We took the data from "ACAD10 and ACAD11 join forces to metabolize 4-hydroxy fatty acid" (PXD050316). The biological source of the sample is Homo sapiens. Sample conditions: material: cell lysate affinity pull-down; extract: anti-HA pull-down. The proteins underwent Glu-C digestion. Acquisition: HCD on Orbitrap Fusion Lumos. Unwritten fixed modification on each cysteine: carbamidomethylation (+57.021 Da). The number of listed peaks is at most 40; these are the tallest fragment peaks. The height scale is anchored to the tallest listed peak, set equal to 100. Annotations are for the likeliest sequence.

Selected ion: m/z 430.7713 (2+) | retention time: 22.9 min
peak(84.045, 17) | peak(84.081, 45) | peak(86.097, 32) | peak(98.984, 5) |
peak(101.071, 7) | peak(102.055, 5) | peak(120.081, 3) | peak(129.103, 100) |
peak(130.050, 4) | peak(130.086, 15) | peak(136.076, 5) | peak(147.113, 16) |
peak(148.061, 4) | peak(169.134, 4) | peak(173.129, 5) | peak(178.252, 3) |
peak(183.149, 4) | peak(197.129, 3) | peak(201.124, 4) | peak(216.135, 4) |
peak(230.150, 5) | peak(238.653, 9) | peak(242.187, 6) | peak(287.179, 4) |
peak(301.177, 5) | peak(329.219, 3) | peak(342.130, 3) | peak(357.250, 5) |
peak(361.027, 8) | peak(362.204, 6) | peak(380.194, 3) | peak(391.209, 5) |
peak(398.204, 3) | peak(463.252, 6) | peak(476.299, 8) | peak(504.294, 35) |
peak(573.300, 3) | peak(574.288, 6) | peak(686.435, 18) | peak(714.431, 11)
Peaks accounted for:
y1 +K 147.113
y3 +PL 357.250
b3 +SRF 391.209
b4 +I 504.294
b5(2+) +P 301.177
b6 +L 714.431
y1-18 129.103
y1-17 130.086
y2-18 242.187
a4 476.299
a6 686.435
imm(K-17) 84.081
imm(L/I) 86.097
imm(F) 120.081
Likeliest peptide: SRFIPLK
Confidence: fairly confident
PTMs: none | Formula: C41H69N11O9 | Theoretical neutral mass: 859.5280 Da | Matched intensity: 70% | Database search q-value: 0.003 | Protein match: Small ribosomal subunit protein uS19 (RPS15, P62841) | Neutral mass: 859.528 Da | Specificity: one end was not made by the enzyme